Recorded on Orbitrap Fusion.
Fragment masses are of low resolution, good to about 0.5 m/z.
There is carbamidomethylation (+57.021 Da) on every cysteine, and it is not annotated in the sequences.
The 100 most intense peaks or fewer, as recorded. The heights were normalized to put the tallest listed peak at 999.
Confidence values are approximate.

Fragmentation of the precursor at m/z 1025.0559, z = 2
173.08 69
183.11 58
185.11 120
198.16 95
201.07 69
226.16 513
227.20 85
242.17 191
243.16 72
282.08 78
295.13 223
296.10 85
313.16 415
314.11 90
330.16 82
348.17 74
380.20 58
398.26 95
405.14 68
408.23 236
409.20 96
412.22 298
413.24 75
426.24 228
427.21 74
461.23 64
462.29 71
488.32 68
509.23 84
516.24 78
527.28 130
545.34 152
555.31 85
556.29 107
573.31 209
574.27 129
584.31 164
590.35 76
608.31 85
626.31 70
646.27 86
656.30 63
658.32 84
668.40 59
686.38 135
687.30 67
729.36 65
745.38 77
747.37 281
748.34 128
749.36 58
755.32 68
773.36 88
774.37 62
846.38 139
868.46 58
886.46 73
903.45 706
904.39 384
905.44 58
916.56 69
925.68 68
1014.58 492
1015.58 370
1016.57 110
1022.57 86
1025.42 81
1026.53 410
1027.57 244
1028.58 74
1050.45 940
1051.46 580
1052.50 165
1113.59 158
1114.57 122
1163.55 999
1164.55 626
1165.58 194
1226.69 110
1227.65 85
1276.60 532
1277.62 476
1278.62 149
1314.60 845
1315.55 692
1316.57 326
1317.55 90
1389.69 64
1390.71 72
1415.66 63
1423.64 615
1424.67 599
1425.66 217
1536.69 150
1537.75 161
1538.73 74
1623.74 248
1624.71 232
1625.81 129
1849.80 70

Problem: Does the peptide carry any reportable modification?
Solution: Yes, the peptide carries a heavy SILAC label on R18.

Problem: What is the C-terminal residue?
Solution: That is arginine (R).

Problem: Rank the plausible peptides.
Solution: VTPQSLFILFGVYGDVQR(+10)
Posterior probability: 0.99

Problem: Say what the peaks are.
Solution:
ion	m/z
a2	173.08
b2-H2O	183.11
y1	185.11
b2	201.07
y2-H2O	295.13
y2	313.16
a4	398.26
b4-H2O	408.23
y3	412.22
y3 iso1	413.24
b4	426.24
b4 iso1	427.21
y4-H2O	509.23
y4	527.28
y10-H2O++	573.31
y5	584.31
b6-H2O	608.31
b6	626.31
y6-H2O	729.36
a7	745.38
y6	747.37
y6 iso1	748.34
b7-H2O	755.32
b7	773.36
y7	846.38
b8-H2O	868.46
b8	886.46
y8	903.45
y8 iso1	904.39
y9	1050.45
y9 iso1	1051.46
y10	1163.55
y10 iso1	1164.55
y11	1276.60
y11 iso1	1277.62
y12	1423.64
y12 iso1	1424.67
y13	1536.69
y13 iso1	1537.75
y14	1623.74
y14 iso1	1624.71

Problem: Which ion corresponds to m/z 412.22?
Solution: That peak, m/z 412.22, is y3: the last 3 residues (VQR), charge 1+.

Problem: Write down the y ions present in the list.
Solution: y1, y2, y3, y4, y5, y6, y7, y8, y9, y10, y11, y12, y13 and y14.